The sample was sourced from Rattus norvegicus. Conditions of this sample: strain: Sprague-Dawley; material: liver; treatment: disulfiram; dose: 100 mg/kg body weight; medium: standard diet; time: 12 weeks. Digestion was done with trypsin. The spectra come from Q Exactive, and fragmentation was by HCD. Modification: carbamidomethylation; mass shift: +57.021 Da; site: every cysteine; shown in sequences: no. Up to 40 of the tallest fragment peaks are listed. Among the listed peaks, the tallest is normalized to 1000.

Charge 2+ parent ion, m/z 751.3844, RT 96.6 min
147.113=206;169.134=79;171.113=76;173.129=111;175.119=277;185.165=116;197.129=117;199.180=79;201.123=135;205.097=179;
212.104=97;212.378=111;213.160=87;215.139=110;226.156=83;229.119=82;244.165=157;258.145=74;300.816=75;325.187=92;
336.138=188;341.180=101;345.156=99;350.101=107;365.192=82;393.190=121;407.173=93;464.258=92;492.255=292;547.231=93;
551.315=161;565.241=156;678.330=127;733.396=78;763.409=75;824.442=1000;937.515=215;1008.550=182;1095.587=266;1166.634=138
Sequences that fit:
1. FGMASAIPTGHVWK (confidence 99%)
Modifications: none; Formula: C70H104N18O17S; Protein match: NXPE family member 4 (Nxpe4, Q5XI89); Position in protein: 307-320; Measured neutral mass: 1500.754 Da; Order not shown by the fragments: F1-G2, P8-W13
Marked peaks: 147.113 (y1); 205.097 (b2); 336.138 (b3); 393.190 (int PTGH); 407.173 (b4); 492.255 (int PTGHV); 547.231 (b6-H2O); 565.241 (b6); 678.330 (b7); 824.442 (y7); 937.515 (y8); 1008.550 (y9); 1095.587 (y10); 1166.634 (y11)